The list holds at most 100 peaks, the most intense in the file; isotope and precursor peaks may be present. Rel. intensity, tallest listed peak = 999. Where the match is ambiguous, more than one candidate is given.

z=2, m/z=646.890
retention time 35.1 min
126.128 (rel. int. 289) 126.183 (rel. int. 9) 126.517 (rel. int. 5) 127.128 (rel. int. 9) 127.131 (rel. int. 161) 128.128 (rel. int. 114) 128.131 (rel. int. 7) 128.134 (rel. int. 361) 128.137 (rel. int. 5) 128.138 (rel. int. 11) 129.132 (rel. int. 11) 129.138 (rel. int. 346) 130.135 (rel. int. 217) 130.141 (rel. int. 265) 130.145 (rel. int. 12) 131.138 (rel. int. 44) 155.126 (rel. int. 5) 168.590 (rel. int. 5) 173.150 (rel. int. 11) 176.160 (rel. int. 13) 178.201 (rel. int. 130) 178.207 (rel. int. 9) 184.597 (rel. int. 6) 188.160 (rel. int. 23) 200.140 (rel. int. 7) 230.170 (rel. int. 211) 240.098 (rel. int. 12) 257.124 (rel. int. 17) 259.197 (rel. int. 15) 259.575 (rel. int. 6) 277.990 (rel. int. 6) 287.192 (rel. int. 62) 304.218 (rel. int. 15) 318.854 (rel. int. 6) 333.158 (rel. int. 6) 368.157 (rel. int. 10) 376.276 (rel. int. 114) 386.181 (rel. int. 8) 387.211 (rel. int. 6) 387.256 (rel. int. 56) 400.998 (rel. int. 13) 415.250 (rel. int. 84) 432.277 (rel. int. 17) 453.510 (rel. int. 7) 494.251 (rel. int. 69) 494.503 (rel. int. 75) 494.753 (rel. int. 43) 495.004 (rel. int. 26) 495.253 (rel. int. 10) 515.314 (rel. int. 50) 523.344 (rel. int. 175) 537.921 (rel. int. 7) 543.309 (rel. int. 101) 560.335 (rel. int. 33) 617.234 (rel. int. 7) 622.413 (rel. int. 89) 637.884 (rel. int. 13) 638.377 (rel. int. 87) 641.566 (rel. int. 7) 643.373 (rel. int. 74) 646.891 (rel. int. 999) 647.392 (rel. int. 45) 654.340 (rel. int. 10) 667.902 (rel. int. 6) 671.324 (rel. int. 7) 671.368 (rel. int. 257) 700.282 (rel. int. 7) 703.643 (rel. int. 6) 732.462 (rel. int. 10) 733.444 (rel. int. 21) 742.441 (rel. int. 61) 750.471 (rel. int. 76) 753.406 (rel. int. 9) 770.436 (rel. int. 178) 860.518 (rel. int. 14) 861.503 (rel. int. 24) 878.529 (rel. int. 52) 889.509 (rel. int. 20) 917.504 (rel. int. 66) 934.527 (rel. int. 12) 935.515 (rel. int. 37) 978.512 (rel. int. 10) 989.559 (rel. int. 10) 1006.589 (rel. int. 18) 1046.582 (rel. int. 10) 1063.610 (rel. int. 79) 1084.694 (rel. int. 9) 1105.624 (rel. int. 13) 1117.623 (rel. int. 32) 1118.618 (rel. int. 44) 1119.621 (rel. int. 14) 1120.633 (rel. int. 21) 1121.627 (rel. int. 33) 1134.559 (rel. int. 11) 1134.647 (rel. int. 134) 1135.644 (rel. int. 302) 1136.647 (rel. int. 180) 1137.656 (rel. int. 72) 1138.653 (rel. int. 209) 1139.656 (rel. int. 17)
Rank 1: [TMT6plex]-GQQQVFK[TMT6plex], probability 99%
Formula: C53[13C]8H99N13[15N]2O15
Calculated monoisotopic mass: 1291.7654 Da
Bond coverage: 6 of 6
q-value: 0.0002
From protein: Trifunctional enzyme subunit alpha, mitochondrial (Hadha, Q8BMS1)
Position in protein: 400-406
Protein's organism: Mus musculus
Order not shown by the fragments: none
Fragment ions:
precursor^2	646.891
reporter	128.134
reporter	129.138
reporter	126.128
reporter	130.141
b4	671.368
reporter	130.135
intact tag	230.170
b5	770.436
y2	523.344
reporter	127.131
reporter	128.128
y1	376.276
b3	543.309
y3	622.413
precursor-NH3^2	638.377
b2	415.250
y4	750.471
a4	643.373
b6	917.504
b1	287.192
a5	742.441
a2	387.256
y5	878.529
a3	515.314
precursor^2 iso1	647.392
reporter	131.138
y5-NH3	861.503
y4-NH3	733.444
a6	889.509
y6	1006.589
QQ internal	257.124
a1	259.197
precursor-H2O^2	637.884
reporter	130.145
reporter	128.138
reporter	129.132
y4-H2O	732.462
y6-NH3	989.559
b4-NH3	654.340
b5-NH3	753.406
reporter	127.128
reporter	128.131
reporter	128.137

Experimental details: Sample from Mus musculus. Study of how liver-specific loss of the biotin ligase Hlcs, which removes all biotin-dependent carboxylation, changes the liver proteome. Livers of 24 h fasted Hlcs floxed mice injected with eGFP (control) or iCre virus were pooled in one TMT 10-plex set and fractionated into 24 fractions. Experimental condition: run type: fraction series; material: liver; genotype: Hlcs floxed; time: 24 h fasted; tmt mix: eGFP-injected control and iCre-injected Hlcs liver knockout; fraction: 4. Proteins were cut into peptides with trypsin. Acquisition: HCD on Orbitrap Fusion Lumos.